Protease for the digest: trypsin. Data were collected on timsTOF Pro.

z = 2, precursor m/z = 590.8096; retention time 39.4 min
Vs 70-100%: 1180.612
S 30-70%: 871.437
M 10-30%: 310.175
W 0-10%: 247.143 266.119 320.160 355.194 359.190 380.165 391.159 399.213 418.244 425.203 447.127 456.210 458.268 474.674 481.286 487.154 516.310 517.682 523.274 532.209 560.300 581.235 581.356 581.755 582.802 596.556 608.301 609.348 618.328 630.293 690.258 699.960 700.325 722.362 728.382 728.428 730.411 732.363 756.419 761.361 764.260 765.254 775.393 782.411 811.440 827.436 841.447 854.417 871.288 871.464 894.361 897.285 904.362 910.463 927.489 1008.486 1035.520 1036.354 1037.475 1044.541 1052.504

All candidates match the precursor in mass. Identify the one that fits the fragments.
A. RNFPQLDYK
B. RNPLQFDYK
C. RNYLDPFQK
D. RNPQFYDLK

The answer is B, RNPLQFDYK. Series b and y, matched ions: 5 for A, 8 for B, 1 for C and 1 for D.

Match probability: 98%
Assigned peaks: 310.175: y2, 425.203: y3, 700.325: y5, 910.463: y7, 481.286: b4, 609.348: b5, 756.419: b6, 871.437: b7, 854.417: b7-NH3, 1180.612: parent, 391.159: internal QFD